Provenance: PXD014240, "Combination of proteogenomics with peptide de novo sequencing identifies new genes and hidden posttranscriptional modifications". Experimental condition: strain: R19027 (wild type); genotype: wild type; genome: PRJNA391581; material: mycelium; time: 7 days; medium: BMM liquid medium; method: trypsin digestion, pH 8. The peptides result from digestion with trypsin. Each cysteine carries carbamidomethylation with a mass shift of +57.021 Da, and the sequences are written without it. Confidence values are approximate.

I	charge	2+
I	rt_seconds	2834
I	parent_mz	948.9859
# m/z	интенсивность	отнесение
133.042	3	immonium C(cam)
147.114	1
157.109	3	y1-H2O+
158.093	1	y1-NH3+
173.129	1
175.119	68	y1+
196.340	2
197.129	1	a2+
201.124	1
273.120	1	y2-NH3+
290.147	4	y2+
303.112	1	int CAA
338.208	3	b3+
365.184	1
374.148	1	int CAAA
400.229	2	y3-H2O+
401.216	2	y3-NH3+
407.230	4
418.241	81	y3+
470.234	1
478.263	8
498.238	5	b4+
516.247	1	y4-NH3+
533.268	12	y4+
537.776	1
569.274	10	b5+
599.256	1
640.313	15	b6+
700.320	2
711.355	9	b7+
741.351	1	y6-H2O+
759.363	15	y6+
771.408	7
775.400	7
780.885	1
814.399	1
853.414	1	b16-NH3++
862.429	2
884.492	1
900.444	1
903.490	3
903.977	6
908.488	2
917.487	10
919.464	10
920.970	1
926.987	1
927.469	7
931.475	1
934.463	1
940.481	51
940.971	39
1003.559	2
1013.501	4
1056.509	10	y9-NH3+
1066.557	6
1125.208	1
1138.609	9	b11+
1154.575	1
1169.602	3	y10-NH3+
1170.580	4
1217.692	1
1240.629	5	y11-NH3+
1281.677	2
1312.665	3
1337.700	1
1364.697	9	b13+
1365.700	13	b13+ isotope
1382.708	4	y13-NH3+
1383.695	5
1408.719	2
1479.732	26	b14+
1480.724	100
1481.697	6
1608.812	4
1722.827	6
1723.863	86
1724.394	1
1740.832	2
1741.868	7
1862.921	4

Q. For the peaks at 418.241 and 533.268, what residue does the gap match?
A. The interval measures 115.027 and matches aspartate (D), residue mass 115.027.

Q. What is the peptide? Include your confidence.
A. (pyro)-QLICAAAIGTRPEDKDR
P(correct): 0.99
Competing matches: n/a

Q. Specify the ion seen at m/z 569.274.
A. At m/z 569.274: b5+, corresponding to the first 5 residues (QLICA), charge 1+.

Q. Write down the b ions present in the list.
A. b3, b4, b5, b6, b7, b11, b13 and b14.

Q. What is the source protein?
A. Inosine-5'-monophosphate dehydrogenase (SMACR_02848, A0A8S8ZTT4), residues 252 to 268.